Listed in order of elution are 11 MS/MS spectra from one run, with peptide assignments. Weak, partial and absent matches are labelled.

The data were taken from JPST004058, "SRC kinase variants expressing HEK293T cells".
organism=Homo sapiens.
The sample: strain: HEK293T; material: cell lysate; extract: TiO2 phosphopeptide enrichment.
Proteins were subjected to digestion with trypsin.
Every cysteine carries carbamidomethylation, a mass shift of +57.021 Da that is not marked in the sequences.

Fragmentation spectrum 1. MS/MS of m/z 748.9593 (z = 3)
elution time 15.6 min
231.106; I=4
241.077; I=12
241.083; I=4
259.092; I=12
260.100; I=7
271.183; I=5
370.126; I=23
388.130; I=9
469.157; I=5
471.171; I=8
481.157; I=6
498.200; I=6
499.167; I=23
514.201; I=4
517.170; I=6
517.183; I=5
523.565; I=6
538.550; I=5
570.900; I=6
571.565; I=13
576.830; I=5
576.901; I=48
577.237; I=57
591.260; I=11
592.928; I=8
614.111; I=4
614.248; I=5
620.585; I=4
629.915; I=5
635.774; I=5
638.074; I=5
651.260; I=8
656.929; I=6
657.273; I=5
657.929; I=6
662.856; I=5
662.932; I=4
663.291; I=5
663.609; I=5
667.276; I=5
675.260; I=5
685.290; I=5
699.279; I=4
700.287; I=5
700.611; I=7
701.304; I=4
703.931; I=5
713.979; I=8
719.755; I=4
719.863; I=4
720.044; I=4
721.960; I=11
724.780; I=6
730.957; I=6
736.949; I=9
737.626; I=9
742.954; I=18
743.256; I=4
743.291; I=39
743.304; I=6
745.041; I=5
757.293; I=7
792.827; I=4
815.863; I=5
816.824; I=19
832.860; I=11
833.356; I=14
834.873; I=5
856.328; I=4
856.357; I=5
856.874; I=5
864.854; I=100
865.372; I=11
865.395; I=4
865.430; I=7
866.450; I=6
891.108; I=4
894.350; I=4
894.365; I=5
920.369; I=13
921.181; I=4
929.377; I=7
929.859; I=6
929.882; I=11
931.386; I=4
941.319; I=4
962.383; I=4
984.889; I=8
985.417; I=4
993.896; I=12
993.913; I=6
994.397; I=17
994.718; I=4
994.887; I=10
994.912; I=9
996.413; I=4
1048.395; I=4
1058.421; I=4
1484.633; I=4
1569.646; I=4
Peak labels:
* 757.293 = y5
* 894.350 = y6
* 498.200 = y7^2
* 591.260 = y9^2
* 685.290 = y11^2
* 1484.633 = y12
* 864.854 = y14^2
* 929.377 = y15^2
* 993.896 = y16^2
* 662.932 = y16^3
* 1058.421 = y17^2
* 259.092 = b2
* 388.130 = b3
* 517.183 = b4
* 832.860 = y14-64^2
* 856.328 = y14-17^2
* 920.369 = y15-18^2
* 984.889 = y16-18^2
* 241.083 = b2-18
* 370.126 = b3-18
* 499.167 = b4-18
* 743.256 = b6-18
* 742.954 = prec-18^3
* 743.291 = prec-17^3
* 833.356 = y14-64^2 iso1
* 929.882 = y15^2 iso1
* 994.397 = y16^2 iso1
Best hit: EEEEPM[+15.9949]DTSSVTHTEHY[+79.9663]K
Posterior probability: 98%
Share of listed intensity explained: 42%; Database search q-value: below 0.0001

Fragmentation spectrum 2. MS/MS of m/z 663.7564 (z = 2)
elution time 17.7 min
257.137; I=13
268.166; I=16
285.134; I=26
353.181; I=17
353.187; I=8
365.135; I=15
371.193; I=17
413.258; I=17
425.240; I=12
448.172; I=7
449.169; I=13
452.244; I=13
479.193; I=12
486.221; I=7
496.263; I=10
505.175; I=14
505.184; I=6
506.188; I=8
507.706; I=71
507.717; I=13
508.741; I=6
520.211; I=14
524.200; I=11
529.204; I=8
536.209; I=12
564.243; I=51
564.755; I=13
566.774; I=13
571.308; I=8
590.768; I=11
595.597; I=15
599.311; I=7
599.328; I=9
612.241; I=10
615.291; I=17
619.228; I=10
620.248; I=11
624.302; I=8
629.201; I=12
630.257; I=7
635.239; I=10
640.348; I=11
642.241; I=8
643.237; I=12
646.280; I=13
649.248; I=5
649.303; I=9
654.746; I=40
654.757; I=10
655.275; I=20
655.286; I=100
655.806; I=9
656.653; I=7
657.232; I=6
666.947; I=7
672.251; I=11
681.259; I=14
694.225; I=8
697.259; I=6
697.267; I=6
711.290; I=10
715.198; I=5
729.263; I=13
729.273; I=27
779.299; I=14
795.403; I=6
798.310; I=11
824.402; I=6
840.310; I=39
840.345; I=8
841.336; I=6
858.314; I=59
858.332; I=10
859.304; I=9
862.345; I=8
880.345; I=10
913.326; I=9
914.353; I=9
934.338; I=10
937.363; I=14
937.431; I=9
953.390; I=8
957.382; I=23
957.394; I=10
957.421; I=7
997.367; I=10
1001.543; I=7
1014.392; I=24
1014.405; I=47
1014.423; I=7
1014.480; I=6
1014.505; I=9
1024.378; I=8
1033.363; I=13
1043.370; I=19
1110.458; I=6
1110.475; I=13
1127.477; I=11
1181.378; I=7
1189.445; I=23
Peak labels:
* 697.259 = y5
* 798.310 = y6
* 913.326 = y7
* 1189.445 = y9
* 285.134 = b2
* 529.204 = b4
* 630.257 = b5
* 880.345 = b7
* 937.363 = b8
* 612.241 = b5-18
* 862.345 = b7-18
* 257.137 = a2
* 654.746 = prec-18^2
Best hit: HFEDTSYGY[+79.9663]K
Posterior probability: 90%
Share of listed intensity explained: 13%; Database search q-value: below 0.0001

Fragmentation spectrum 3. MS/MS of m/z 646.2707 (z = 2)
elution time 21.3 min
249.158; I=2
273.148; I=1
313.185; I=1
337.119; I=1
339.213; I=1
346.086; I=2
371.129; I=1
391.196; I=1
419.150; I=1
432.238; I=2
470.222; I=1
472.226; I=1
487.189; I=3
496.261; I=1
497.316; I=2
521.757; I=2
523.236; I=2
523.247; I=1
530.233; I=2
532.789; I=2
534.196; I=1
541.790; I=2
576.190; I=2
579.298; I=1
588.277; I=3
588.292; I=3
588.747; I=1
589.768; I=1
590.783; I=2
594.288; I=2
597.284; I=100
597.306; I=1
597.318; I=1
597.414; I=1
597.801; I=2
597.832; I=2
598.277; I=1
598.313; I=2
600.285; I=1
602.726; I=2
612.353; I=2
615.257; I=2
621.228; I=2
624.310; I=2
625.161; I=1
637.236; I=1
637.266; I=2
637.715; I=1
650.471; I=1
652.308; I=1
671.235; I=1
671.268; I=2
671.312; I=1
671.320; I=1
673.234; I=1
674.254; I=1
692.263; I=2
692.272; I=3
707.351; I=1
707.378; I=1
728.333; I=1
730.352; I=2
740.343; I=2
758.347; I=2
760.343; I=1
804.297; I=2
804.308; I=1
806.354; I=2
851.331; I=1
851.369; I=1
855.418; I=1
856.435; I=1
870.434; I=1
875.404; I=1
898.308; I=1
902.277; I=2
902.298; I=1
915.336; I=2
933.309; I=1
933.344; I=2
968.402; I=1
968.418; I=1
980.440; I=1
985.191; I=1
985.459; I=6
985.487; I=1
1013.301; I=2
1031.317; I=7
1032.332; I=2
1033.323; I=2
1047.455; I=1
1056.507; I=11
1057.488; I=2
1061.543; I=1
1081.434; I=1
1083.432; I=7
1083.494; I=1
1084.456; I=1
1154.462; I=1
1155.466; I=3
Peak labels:
* 371.129 = y3
* 534.196 = y4
* 621.228 = y5
* 692.263 = y6
* 968.418 = y8
* 1083.432 = y9
* 1154.462 = y10
* 487.189 = b4
* 600.285 = b5
* 671.312 = b6
* 758.347 = b7
* 523.247 = y5-98
* 594.288 = y6-98
* 674.254 = y6-18
* 707.378 = y7-98
* 870.434 = y8-98
* 985.459 = y9-98
* 1056.507 = y10-98
* 740.343 = b7-18
* 1047.455 = b10-98
* 730.352 = a7
* 597.284 = prec-98^2
* 637.266 = prec-18^2
Best hit: HADYIASYGS[+79.9663]K
Posterior probability: 98%
Share of listed intensity explained: 55%; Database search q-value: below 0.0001

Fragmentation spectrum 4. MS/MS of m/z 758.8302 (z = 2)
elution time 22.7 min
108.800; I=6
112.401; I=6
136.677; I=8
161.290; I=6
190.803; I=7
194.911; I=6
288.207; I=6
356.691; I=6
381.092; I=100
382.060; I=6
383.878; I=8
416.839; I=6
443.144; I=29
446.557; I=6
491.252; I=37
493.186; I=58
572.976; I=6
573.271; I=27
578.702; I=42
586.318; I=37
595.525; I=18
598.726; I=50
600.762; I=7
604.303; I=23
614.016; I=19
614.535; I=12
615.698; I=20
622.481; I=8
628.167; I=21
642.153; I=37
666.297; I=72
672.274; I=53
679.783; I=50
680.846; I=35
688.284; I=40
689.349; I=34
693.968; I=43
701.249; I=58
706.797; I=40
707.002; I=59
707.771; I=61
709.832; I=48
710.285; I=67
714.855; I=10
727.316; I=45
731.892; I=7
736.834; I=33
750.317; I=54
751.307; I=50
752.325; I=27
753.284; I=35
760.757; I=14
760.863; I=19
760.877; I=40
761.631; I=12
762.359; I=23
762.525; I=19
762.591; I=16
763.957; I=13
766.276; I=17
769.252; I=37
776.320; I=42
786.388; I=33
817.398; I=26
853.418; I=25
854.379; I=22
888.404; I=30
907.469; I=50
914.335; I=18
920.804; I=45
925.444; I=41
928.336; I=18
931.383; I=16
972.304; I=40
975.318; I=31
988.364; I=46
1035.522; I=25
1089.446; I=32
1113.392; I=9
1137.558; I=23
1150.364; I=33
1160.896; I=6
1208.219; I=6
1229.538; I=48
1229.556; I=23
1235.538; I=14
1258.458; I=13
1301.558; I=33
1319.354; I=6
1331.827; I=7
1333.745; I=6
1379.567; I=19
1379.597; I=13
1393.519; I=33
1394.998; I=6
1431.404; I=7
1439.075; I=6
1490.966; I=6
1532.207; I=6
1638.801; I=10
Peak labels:
* 586.318 = y5
* 817.398 = y8
* 1035.522 = y10
* 1379.597 = y12
* 381.092 = b2
* 356.691 = y7-18^2
* 709.832 = prec-98^2
* 750.317 = prec-17^2
Best hit: HY[+79.9663]TFASGSPDNIK
Posterior probability: 90%
Share of listed intensity explained: 12%; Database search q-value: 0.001

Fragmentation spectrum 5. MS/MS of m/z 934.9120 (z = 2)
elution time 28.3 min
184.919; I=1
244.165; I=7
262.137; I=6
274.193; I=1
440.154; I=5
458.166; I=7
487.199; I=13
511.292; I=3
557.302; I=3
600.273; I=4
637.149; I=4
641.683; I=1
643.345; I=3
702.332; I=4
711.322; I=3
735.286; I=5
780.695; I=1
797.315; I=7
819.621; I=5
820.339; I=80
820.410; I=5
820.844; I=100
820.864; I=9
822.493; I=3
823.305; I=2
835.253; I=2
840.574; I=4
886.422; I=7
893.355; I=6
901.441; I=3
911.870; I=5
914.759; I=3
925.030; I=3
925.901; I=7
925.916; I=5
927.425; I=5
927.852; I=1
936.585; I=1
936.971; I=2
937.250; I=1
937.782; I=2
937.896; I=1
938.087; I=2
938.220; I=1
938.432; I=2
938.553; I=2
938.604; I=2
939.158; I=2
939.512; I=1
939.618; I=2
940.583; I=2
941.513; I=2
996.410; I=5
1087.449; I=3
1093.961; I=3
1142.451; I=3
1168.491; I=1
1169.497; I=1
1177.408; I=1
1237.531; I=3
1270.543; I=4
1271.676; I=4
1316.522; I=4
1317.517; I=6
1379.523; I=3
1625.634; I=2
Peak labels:
* 244.165 = y2
* 487.199 = y3
* 600.273 = y4
* 901.441 = y7
* 1316.522 = y10
* 820.339 = y13^2
* 1168.491 = b10
* 1625.634 = b13
* 925.901 = prec-18^2
* 440.154 = internal TLY[+79.9663]-18
* 458.166 = internal TLY[+79.9663]
* 820.844 = y13^2 iso1
* 1169.497 = b10 iso1
* 1317.517 = y10 iso1
Best hit: TKPPEGY[+79.9663]DTVTLY[+79.9663]PK
Posterior probability: 99%
Share of listed intensity explained: 60%; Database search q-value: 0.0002

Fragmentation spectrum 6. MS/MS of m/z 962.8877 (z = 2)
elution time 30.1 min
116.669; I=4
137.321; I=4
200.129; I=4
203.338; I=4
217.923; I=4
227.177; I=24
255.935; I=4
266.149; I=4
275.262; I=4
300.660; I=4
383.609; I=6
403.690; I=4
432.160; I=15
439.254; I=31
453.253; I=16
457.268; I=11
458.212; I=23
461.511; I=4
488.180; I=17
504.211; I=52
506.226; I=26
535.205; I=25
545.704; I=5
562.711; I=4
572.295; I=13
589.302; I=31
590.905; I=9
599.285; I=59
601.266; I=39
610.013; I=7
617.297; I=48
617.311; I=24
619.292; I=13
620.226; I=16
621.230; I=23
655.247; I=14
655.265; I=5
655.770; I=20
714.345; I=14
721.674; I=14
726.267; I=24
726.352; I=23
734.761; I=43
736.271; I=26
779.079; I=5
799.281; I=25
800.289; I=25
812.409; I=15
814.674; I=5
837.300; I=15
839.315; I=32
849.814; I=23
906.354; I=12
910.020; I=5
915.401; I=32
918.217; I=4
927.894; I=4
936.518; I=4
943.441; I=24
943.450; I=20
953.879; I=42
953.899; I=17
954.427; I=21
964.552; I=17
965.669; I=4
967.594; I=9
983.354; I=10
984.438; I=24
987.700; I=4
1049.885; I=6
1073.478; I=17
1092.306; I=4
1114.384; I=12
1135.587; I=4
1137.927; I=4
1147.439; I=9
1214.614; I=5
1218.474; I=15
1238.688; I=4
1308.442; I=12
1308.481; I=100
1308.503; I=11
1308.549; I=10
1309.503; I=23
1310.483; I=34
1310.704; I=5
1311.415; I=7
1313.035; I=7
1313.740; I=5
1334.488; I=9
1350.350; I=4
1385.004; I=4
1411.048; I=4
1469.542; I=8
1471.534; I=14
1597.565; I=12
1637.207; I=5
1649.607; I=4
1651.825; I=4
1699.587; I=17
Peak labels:
* 620.226 = y4
* 983.354 = y7
* 1114.384 = y8
* 1308.481 = y10
* 734.761 = y11^2
* 1597.565 = y12
* 799.281 = y12^2
* 849.814 = y13^2
* 906.354 = y14^2
* 227.177 = b2
* 457.268 = b4
* 617.297 = b5
* 714.345 = b6
* 1147.439 = y9-64
* 439.254 = b4-18
* 599.285 = b5-18
* 589.302 = a5
* 953.879 = prec-18^2
* 488.180 = internal TECP
* 504.211 = internal LTEC
Best hit: LLTECPPMM[+15.9949]DTEY[+79.9663]TK
Posterior probability: 80%
Could also be: LLTECPPM[+15.9949]MDTEY[+79.9663]TK (10%)
The doubt is over which residue is modified.

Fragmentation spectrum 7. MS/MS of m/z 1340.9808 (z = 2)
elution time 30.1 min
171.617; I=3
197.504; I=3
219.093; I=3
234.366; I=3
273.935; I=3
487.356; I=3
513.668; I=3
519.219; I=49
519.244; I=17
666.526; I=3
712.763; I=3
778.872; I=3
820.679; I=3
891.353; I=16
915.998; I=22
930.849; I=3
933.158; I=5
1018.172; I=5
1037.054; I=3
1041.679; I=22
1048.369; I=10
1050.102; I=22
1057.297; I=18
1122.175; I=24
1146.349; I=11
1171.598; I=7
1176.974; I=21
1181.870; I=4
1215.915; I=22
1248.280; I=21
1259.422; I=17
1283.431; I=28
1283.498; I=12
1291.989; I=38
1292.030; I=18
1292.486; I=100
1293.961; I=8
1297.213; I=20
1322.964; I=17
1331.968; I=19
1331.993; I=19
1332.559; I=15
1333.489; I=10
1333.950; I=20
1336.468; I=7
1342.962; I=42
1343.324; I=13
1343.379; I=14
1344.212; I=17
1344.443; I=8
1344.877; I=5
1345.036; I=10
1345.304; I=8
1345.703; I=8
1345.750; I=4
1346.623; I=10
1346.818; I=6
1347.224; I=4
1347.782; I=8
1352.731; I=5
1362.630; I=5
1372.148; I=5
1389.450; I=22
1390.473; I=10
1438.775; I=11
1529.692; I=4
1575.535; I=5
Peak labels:
* 519.219 = y4
* 891.353 = y8
* 1146.349 = b9
* 1259.422 = b10
* 1057.297 = b8-18
* 1048.369 = b9-98
* 1291.989 = prec-98^2
* 1331.968 = prec-18^2
* 1292.486 = prec-98^2 iso1
Best hit: DHFYS[+79.9663]DDDAIEADSEGDAEPCDK
Posterior probability: 35%
Could also be: DHFY[+79.9663]SDDDAIEADSEGDAEPCDK (25%)
The doubt is over which residue is modified.

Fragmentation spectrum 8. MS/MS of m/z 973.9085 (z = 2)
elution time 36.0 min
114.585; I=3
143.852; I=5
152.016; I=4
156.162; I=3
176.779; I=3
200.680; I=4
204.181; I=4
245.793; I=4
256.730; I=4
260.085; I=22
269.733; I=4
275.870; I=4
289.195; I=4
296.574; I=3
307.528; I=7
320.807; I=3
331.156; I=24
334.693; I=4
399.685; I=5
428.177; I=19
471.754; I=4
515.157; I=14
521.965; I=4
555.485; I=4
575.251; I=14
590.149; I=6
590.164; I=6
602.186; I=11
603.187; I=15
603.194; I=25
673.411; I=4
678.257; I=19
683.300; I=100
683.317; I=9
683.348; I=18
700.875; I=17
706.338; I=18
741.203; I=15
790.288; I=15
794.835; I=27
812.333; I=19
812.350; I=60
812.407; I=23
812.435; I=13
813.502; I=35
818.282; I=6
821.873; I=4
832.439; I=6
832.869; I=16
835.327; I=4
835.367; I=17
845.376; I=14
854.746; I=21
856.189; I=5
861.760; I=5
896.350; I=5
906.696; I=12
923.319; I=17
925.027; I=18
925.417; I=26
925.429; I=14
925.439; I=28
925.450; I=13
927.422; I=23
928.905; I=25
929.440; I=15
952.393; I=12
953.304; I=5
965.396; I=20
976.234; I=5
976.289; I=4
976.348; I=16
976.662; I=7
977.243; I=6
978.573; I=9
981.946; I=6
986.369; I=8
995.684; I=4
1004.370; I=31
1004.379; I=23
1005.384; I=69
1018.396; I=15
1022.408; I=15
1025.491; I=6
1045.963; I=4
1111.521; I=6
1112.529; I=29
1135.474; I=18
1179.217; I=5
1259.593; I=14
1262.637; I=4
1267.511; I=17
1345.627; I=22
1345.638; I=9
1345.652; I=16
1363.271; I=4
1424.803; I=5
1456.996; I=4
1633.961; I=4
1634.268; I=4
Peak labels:
* 683.300 = y6
* 812.350 = y7
* 925.429 = y8
* 1111.521 = y10
* 1345.627 = y12
* 794.835 = y13^2
* 260.085 = b3
* 602.186 = b5
* 923.319 = b8
* 1135.474 = b10
* 835.367 = y14-18^2
* 818.282 = b7-18
* 1004.379 = b9-18
* 965.396 = prec-17^2
* 515.157 = internal GDVY[+79.9663]
Best hit: SGDVY[+79.9663]SFSVLEPHGCGR
Posterior probability: 99%
Share of listed intensity explained: 28%; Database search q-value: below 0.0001

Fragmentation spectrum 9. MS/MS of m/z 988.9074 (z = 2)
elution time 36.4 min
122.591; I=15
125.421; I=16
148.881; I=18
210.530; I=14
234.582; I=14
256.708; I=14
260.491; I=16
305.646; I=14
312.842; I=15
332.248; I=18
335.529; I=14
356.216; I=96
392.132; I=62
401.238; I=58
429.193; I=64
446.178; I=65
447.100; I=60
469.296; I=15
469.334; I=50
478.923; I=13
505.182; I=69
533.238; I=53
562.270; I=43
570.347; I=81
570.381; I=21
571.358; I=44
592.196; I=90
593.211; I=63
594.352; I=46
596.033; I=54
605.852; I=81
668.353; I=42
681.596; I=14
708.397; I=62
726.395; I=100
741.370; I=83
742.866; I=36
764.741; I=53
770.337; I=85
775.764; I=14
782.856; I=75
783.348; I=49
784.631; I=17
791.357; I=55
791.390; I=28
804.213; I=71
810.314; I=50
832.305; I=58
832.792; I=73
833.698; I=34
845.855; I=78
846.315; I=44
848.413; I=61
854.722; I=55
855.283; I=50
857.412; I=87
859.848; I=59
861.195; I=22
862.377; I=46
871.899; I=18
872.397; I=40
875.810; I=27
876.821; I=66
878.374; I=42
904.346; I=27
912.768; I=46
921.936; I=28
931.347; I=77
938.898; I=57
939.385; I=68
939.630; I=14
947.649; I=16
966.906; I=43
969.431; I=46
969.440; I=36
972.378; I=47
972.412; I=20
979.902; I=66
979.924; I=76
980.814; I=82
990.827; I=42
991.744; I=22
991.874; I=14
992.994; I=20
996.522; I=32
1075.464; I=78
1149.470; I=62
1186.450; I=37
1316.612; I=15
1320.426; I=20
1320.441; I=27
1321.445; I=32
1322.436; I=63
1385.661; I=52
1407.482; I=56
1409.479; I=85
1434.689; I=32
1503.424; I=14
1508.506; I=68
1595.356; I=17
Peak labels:
* 592.196 = y4
* 1320.441 = y10
* 1407.482 = y11
* 1508.506 = y12
* 875.810 = y14^2
* 356.216 = b3
* 469.296 = b4
* 570.347 = b5
* 972.378 = y8-18
* 726.395 = b7-18
* 969.431 = b8-18
* 979.902 = prec-18^2
* 1321.445 = y10 iso1
Best hit: LLELTSSY[+79.9663]SPDVSDY[+79.9663]K
Posterior probability: 85%
Share of listed intensity explained: 17%

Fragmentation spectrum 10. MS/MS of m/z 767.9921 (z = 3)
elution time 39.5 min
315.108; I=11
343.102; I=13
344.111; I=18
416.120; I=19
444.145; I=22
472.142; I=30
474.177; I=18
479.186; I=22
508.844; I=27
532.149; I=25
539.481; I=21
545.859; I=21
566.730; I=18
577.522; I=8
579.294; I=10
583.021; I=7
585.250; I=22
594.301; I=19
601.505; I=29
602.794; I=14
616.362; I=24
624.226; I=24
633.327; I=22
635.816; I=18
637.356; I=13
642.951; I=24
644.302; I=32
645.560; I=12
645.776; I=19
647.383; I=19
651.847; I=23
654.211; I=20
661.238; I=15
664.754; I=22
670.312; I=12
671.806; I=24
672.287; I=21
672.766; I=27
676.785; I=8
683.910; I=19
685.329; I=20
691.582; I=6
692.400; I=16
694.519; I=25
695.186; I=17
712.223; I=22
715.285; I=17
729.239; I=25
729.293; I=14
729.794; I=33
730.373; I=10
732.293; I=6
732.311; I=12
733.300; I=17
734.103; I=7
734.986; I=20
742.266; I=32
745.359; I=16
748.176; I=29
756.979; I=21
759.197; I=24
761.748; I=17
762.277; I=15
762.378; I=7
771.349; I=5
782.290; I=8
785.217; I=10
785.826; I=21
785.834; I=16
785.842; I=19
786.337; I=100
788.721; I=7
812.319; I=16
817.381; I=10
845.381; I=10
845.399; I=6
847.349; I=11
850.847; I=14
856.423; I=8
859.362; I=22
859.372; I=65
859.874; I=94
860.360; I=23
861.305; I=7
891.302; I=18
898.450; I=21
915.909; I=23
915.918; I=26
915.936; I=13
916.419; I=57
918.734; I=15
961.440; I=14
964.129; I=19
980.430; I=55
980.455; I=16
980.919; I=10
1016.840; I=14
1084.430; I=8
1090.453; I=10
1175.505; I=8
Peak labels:
* 812.319 = y6
* 1084.430 = y10
* 729.293 = y14^2
* 785.834 = y15^2
* 859.372 = y16^2
* 915.909 = y17^2
* 980.430 = y18^2
* 343.102 = b2
* 472.142 = b3
* 732.293 = b5
* 845.381 = b6
* 850.847 = y16-17^2
* 315.108 = a2
* 444.145 = a3
* 817.381 = a6
* 859.874 = y16^2 iso1
Best hit: Y[+79.9663]VELFLNSTAGASGGAY[+79.9663]EHR
Posterior probability: 75%
Could also be: Y[+79.9663]VELFLNSTAGAS[+79.9663]GGAYEHR (15%)
The doubt is over which residue is modified.

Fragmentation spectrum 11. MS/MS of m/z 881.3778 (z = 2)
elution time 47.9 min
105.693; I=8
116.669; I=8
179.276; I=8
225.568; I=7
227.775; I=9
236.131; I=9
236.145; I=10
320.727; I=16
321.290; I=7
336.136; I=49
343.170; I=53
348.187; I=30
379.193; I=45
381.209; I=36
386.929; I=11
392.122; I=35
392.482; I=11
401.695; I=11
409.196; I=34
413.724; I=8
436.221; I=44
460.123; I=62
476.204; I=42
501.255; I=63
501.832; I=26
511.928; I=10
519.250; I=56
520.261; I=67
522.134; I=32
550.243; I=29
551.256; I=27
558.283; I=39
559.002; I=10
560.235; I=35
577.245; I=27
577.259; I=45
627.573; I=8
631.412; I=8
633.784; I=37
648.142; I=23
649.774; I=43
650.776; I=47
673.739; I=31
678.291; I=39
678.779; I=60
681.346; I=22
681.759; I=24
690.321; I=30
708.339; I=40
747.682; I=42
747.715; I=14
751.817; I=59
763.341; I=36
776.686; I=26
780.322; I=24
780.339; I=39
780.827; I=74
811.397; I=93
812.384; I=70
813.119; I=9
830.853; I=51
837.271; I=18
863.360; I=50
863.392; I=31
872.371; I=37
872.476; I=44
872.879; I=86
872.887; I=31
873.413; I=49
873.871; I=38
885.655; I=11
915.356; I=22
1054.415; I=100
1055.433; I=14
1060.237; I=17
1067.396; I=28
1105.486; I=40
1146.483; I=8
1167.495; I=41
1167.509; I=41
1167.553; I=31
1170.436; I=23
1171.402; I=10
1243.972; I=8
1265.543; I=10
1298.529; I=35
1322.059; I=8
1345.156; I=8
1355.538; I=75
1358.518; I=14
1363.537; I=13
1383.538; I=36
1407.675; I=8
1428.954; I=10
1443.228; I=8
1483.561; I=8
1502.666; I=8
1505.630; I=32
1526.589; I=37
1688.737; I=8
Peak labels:
* 381.209 = y3
* 811.397 = y7
* 1054.415 = y8
* 1167.495 = y9
* 1298.529 = y10
* 649.774 = y10^2
* 1355.538 = y11
* 678.291 = y11^2
* 751.817 = y12^2
* 780.322 = y13^2
* 830.853 = y14^2
* 708.339 = b7
* 577.245 = b6-18
* 690.321 = b7-18
* 1363.537 = b12-18
* 1526.589 = b13-18
* 872.371 = prec-18^2
* 872.879 = prec-17^2
* 336.136 = internal FGM
Best hit: TTGFGMIY[+79.9663]DSLDYAK
Posterior probability: 98%
Share of listed intensity explained: 30%; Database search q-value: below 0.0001